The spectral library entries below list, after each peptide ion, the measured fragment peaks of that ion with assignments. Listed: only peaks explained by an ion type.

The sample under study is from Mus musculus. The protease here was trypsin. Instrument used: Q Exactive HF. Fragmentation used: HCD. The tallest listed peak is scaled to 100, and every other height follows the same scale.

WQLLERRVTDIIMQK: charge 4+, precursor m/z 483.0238
101.071; I=22.7 "imm(Q)"
104.053; I=31.3 "imm(M)"
129.102; I=75.7 "y1-H2O"
130.086; I=42.4 "y1-NH3"
147.113; I=51.7 "y1"
159.092; I=100.0 "imm(W)"
257.161; I=10.8 "y2-H2O"
258.144; I=22.5 "y2-NH3"
275.172; I=12.8 "y2"
406.213; I=17.3 "y3"
538.984; I=17.7 "y13^3"
581.670; I=60.0 "y14^3"
640.842; I=34.7 "b10-NH3^2"
649.352; I=41.9 "b10^2"
697.387; I=24.5 "b11-NH3^2"
705.894; I=16.9 "b11^2"
753.926; I=16.8 "b12-NH3^2"
799.448; I=25.9 "y13-NH3^2"
Reliability: very strong

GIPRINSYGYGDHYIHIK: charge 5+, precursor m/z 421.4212
110.072; I=27.0 "imm(H)"
129.102; I=32.0 "y1-H2O"
130.086; I=17.0 "y1-NH3"
136.076; I=100.0 "imm(Y)"
143.118; I=95.3 "a2"
147.113; I=29.7 "y1"
171.112; I=16.8 "b2"
260.197; I=15.5 "y2"
397.257; I=7.4 "y3"
405.735; I=9.7 "y6^2"
414.216; I=4.9 "HYI internal"
481.288; I=14.5 "PRIN internal"
482.754; I=5.5 "y8-H2O^2"
491.758; I=20.6 "y8^2"
510.341; I=4.1 "y4"
568.321; I=31.9 "PRINS internal"
573.287; I=8.3 "y9^2"
601.802; I=29.5 "y10^2"
673.400; I=8.8 "y5"
810.460; I=4.1 "y6"
Reliability: very strong

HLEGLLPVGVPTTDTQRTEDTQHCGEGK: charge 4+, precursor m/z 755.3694
110.071; I=6.3 "imm(H)"
129.102; I=7.3 "y1-H2O"
147.113; I=4.7 "y1"
169.133; I=10.4 "PV-CO internal"
171.112; I=6.4 "GL internal"
197.128; I=6.2 "PV internal"
199.108; I=4.8 "PT internal"
199.180; I=10.6 "LL-CO internal"
204.135; I=4.6 "y2"
227.175; I=11.6 "LL internal"
244.092; I=7.6 "GEG internal"
251.150; I=7.1 "b2"
254.149; I=24.2 "PVG internal"
315.165; I=4.7 "y3-H2O"
353.218; I=5.9 "PVGV internal"
380.721; I=14.8 "b7^2"
390.199; I=4.6 "y4"
430.254; I=3.8 "b8^2"
458.765; I=6.4 "b9^2"
493.206; I=6.7 "y5"
550.297; I=17.4 "b5"
630.267; I=5.2 "y6"
635.386; I=7.3 "a6"
663.382; I=71.1 "b6"
668.628; I=32.5 "y18^3"
795.352; I=7.7 "y14^2"
852.868; I=3.6 "y15^2"
903.384; I=12.8 "y16^2"
916.524; I=37.1 "b9"
953.911; I=15.0 "y17^2"
993.434; I=14.8 "y18-H2O^2"
1002.439; I=100.0 "y18^2"
1015.594; I=12.8 "b10"
1080.487; I=15.5 "y20^2"
1178.542; I=3.5 "y22^2"
Reliability: very strong

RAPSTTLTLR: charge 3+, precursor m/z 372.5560
112.087; I=15.5 "imm(R-NH3)"
129.112; I=8.7 "a1"
175.119; I=44.1 "y1"
228.145; I=51.6 "b2"
288.202; I=20.2 "y2"
384.237; I=8.8 "a4"
389.250; I=100.0 "y3"
394.220; I=37.0 "b4-H2O"
412.230; I=26.2 "b4"
485.283; I=10.2 "a5"
495.266; I=39.0 "b5-H2O"
502.335; I=62.4 "y4"
513.279; I=22.1 "b5"
586.332; I=10.8 "a6"
596.314; I=16.1 "b6-H2O"
603.381; I=26.4 "y5"
614.328; I=15.1 "b6"
Reliability: very strong

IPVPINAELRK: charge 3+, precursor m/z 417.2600
102.055; I=6.0 "imm(E)"
129.102; I=14.5 "y1-H2O"
130.086; I=12.5 "y1-NH3"
147.113; I=18.9 "y1"
183.149; I=50.1 "a2"
211.144; I=29.1 "b2"
325.187; I=7.9 "PIN internal"
407.267; I=4.8 "b4"
422.254; I=5.4 "y7^2"
462.271; I=8.3 "y8-NH3^2"
470.782; I=100.0 "y8^2"
520.319; I=9.3 "y9^2"
545.339; I=11.1 "y4"
616.381; I=10.7 "y5"
713.391; I=8.8 "y6-NH3"
730.418; I=51.3 "y6"
843.502; I=16.4 "y7"
923.524; I=4.8 "y8-NH3"
940.555; I=44.0 "y8"
Reliability: very strong